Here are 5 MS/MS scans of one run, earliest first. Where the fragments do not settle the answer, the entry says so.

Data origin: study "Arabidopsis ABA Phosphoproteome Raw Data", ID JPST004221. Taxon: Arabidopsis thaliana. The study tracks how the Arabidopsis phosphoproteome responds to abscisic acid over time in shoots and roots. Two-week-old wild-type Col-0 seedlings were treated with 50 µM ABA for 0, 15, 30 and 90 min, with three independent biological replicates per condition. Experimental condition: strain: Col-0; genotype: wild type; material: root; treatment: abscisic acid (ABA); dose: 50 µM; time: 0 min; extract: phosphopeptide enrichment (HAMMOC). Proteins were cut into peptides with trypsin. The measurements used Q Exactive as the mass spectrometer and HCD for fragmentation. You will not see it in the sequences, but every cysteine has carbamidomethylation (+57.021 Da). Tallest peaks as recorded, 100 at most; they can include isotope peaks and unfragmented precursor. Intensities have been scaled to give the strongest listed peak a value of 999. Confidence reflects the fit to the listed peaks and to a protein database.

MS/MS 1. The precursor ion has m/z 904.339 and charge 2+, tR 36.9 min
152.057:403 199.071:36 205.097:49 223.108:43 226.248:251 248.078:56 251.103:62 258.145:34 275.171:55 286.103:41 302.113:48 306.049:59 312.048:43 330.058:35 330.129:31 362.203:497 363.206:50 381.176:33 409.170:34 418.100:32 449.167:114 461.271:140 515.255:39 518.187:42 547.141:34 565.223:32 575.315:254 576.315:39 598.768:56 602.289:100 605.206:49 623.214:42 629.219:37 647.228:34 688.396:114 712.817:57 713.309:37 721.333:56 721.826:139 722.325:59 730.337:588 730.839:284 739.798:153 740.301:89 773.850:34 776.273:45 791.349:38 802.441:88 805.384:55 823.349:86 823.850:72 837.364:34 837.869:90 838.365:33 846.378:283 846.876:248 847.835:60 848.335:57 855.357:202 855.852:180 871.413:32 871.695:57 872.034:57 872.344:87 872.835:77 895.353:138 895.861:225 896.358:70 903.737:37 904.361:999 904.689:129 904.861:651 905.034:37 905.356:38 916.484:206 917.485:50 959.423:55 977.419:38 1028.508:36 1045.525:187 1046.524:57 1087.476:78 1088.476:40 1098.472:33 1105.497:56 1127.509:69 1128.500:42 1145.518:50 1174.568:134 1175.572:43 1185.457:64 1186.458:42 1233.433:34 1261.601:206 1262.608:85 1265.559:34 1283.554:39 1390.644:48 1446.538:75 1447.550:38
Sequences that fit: {"SPM(ox)GSM(ox)PGS(ph)FDSPNER": "65%", "S(ph)PM(ox)GSM(ox)PGSFDSPNER": "20%"}
Localization is not certain.
Identified fragments (best match):
- 515.255: y4
- 602.289: y5
- 605.206: b6-H2O
- 623.214: b6
- 846.378: y7-H2O
- 1087.476: y10-H3PO4
- 1088.476: y10-H3PO4 isotope
- 1185.457: y10
- 1186.458: y10 isotope

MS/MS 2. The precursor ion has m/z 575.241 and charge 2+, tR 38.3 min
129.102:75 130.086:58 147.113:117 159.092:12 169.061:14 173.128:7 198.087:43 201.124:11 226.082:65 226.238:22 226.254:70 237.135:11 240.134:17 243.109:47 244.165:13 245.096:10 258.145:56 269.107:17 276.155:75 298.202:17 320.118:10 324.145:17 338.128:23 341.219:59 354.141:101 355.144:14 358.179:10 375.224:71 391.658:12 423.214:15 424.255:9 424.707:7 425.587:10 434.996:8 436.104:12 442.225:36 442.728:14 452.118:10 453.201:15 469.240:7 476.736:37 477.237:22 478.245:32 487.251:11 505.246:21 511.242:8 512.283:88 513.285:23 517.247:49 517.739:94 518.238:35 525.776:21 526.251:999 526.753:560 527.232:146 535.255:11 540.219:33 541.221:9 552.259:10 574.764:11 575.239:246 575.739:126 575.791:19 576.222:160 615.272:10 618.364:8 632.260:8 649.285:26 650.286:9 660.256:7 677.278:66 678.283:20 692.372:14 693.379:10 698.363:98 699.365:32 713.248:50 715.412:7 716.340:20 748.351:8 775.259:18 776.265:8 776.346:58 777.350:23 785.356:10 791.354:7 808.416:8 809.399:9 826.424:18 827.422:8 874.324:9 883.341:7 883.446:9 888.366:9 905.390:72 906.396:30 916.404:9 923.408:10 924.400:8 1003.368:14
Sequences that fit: {"(ac)-GS(ph)GQWHVEK": "99%"}
Chemical formula: C47H69N14O18P | Calculated monoisotopic mass: 1148.4652 Da
Identified fragments:
- 129.102: y1-H2O
- 130.086: y1-NH3
- 147.113: y1
- 159.092: immonium W
- 169.061: b2-H3PO4
- 226.082: b3-H3PO4
- 237.135: int(HV)
- 258.145: y2-H2O
- 276.155: y2
- 324.145: int(WH)
- 354.141: b4-H3PO4
- 355.144: b4-H3PO4 isotope
- 375.224: y3
- 423.214: int(WHV)
- 442.225: y7++
- 442.728: y7++ isotope
- 452.118: b4
- 453.201: b8-H3PO4++
- 476.736: y8-H3PO4++
- 477.237: y8-H3PO4++ isotope
- 512.283: y4
- 513.285: y4 isotope
- 526.251: p-H3PO4++
- 526.753: p-H3PO4++ isotope
- 540.219: b5-H3PO4
- 541.221: b5-H3PO4 isotope
- 552.259: int(WHVE)
- 575.239: p++
- 575.739: p++ isotope
- 677.278: b6-H3PO4
- 678.283: b6-H3PO4 isotope
- 698.363: y5
- 699.365: y5 isotope
- 775.259: b6
- 776.265: b6 isotope
- 776.346: b7-H3PO4
- 777.350: b7-H3PO4 isotope
- 808.416: y6-H2O
- 809.399: y6-NH3
- 826.424: y6
- 827.422: y6 isotope
- 874.324: b7
- 883.446: y7
- 905.390: b8-H3PO4
- 906.396: b8-H3PO4 isotope
- 1003.368: b8

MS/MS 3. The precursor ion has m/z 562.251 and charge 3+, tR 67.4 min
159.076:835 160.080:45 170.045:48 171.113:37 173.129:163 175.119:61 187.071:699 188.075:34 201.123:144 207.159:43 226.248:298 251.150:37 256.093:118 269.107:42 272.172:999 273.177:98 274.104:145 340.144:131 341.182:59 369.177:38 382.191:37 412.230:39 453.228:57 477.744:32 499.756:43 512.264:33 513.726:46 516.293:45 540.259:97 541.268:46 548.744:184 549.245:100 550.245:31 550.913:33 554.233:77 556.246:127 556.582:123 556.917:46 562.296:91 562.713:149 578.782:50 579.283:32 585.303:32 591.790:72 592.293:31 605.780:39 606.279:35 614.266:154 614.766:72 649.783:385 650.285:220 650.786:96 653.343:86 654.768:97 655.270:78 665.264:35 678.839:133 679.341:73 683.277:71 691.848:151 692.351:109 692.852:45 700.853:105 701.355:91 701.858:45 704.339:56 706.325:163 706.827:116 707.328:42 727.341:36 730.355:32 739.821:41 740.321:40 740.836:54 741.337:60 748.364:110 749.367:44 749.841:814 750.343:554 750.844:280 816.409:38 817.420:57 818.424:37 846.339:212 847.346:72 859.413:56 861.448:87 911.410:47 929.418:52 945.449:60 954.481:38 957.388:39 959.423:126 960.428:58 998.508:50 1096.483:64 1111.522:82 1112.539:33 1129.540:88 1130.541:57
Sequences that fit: {"GESLAMHLYETT(ph)PR": "90%", "GESLAMHLYET(ph)TPR": "10%"}
Localization is not certain.
Chemical formula: C69H110N19O26PS | Calculated monoisotopic mass: 1683.7328 Da
Identified fragments (best match):
- 159.076: a2
- 160.080: a2 isotope
- 173.129: int(SL-CO)
- 175.119: y1
- 187.071: b2
- 188.075: b2 isotope
- 201.123: int(SL)
- 251.150: int(HL)
- 256.093: b3-H2O
- 269.107: y4-NH3++
- 272.172: y2
- 273.177: y2 isotope
- 274.104: b3
- 340.144: int(AMH)
- 369.177: b4-H2O
- 382.191: int(MHL)
- 453.228: int(LAMH)
- 499.756: y8-H3PO4++
- 548.744: y8++
- 549.245: y8++ isotope
- 554.233: y4
- 556.246: p-H2O+++
- 556.582: p-H2O+++ isotope
- 556.917: p-H2O+++ 2nd isotope
- 585.303: y5-H3PO4
- 614.266: y9++
- 614.766: y9++ isotope
- 649.783: y10++
- 650.285: y10++ isotope
- 650.786: y10++ 2nd isotope
- 665.264: y5-H2O
- 683.277: y5
- 700.853: y12-H3PO4++
- 701.355: y12-H3PO4++ isotope
- 701.858: y12-H3PO4++ 2nd isotope
- 706.325: y11++
- 706.827: y11++ isotope
- 707.328: y11++ 2nd isotope
- 740.836: y12-H2O++
- 741.337: y12-H2O++ isotope
- 748.364: y6-H3PO4
- 749.367: y6-H3PO4 isotope
- 749.841: y12++
- 750.343: y12++ isotope
- 750.844: y12++ 2nd isotope
- 846.339: y6
- 847.346: y6 isotope
- 861.448: y7-H3PO4
- 959.423: y7
- 960.428: y7 isotope
- 998.508: y8-H3PO4
- 1096.483: y8
- 1129.540: y9-H3PO4
- 1130.541: y9-H3PO4 isotope

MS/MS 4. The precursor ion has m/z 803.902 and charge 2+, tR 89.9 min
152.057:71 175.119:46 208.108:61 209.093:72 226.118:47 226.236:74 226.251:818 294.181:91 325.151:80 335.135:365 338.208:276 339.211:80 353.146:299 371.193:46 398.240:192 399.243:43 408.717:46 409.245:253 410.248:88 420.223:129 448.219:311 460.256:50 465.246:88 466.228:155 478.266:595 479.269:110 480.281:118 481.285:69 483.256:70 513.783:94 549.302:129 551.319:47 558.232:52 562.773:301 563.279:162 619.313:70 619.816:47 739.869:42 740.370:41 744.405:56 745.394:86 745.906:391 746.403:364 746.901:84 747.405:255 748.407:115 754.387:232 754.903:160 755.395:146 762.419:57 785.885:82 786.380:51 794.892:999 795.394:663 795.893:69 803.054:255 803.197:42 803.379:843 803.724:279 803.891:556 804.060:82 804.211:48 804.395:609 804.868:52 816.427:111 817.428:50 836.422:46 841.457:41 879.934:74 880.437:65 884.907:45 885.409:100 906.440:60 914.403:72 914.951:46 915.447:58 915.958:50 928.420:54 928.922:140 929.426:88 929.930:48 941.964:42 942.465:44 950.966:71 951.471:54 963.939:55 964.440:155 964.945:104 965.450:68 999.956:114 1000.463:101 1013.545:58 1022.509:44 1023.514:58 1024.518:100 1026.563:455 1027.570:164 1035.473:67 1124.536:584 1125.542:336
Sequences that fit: {"QPGSLPLS(ph)PTAPSFK": "98%"}
Chemical formula: C70H112N17O24P | Calculated monoisotopic mass: 1605.7804 Da
Identified fragments:
- 208.108: b2-H2O
- 209.093: b2-NH3
- 226.118: b2
- 294.181: y2
- 353.146: b4-NH3
- 408.717: y8-H3PO4++
- 460.256: y4-H2O
- 465.246: b5-H2O
- 466.228: b5-NH3
- 478.266: y4
- 479.269: y4 isotope
- 483.256: b5
- 513.783: y10-H3PO4++
- 549.302: y5
- 562.773: y10++
- 563.279: y10++ isotope
- 619.313: y11++
- 619.816: y11++ isotope
- 739.869: y14++
- 740.370: y14++ isotope
- 754.903: p-H3PO4++
- 762.419: b8-H3PO4
- 794.892: p-H2O++
- 795.394: p-H2O++ isotope
- 795.893: p-H2O++ 2nd isotope
- 816.427: y8-H3PO4
- 817.428: y8-H3PO4 isotope
- 914.403: y8
- 1026.563: y10-H3PO4
- 1027.570: y10-H3PO4 isotope
- 1124.536: y10
- 1125.542: y10 isotope

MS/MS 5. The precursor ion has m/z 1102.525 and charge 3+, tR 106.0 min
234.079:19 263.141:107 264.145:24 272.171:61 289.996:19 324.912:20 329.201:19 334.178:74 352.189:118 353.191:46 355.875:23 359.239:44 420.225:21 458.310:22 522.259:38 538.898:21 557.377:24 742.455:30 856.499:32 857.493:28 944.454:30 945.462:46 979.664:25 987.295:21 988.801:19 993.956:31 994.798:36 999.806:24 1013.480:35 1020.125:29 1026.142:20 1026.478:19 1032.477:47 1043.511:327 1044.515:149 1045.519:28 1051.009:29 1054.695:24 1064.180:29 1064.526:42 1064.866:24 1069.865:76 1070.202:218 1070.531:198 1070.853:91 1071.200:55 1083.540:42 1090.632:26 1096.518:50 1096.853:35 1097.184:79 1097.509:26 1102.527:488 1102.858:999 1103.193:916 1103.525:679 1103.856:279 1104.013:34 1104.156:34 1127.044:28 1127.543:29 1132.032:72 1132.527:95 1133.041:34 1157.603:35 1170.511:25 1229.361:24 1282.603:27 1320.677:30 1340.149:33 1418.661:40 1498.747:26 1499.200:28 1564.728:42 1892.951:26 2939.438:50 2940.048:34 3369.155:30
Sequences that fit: {"LVTSKS(ph)ELDLDHPNIEDYLPSGSSINEPR": "40%", "LVTS(ph)KSELDLDHPNIEDYLPSGSSINEPR": "15%"}
Localization is not certain.
Identified fragments (best match):
- 272.171: y2
- 522.259: y10++
- 944.454: y17++
- 993.956: b17++
- 1043.511: y10
- 1044.515: y10 isotope
- 1045.519: y10 2nd isotope
- 1069.865: p-H3PO4+++
- 1070.202: p-H3PO4+++ isotope
- 1070.531: p-H3PO4+++ 2nd isotope
- 1096.518: p-H2O+++
- 1096.853: p-H2O+++ isotope
- 1097.184: p-H2O+++ 2nd isotope
- 1097.509: p-H2O+++ 3rd isotope
- 1102.527: p+++
- 1102.858: p+++ isotope
- 1103.193: p+++ 2nd isotope
- 1103.525: p+++ 3rd isotope
- 1127.044: y20++
- 1127.543: y20++ isotope
- 1132.032: b19++
- 1132.527: b19++ isotope
- 1320.677: b12-H3PO4
- 1418.661: b12